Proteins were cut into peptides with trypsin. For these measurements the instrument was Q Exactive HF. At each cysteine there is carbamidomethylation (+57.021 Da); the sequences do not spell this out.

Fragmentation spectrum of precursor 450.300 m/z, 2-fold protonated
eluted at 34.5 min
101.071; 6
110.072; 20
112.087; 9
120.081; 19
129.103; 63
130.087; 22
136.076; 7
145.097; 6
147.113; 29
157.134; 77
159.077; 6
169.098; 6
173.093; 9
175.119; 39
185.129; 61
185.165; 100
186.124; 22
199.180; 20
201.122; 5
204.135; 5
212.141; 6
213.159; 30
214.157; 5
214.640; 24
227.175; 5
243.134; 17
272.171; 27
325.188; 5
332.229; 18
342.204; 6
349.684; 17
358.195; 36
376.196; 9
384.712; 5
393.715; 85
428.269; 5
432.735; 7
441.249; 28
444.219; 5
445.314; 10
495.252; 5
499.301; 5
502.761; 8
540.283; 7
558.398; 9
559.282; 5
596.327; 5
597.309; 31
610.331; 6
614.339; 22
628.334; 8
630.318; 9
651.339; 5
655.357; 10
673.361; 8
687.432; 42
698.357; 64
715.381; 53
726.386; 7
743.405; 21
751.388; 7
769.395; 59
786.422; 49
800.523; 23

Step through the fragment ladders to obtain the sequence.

The precursor at m/z 450.300, charge 2+, has a neutral mass of 898.585 Da.

Take water plus a proton (19.018) as the start and read the y series from the C-terminus:
y1 147.113: +128.095 = K
y3 332.229: +185.116 = a gap consistent with G + K
y4 445.314: +113.085 = L/I
y5 558.398: +113.084 = L/I
y7 800.523: +242.125 = a gap consistent with E + L/I, or K + N
Subtract the last y ion from the whole peptide (MH+): 99.07 = V

b-ion ladder, read starting at the N-terminus, from a single proton (1.007):
b2 213.159: +212.152 = a gap consistent with L/I + V
b3 342.204: +129.045 = E

From b 213.159, y 800.523 and the neutral mass: 113.08 = L/I

Together the steps give VLELL(185.116 Da)K, with each open stretch written as its mass. L = Leu or Ile.

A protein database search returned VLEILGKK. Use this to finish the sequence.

- GK: calculated 185.116, observed 185.116
Whole peptide: calculated 898.585 Da, measured 898.585.

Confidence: 98%
Peak labels: [(147.11, "y1"), (332.23, "y3"), (445.31, "y4"), (558.40, "y5"), (800.52, "y7"), (213.16, "b2"), (342.20, "b3"), (129.10, "y1-H2O"), (130.09, "y1-NH3"), (185.17, "a2")]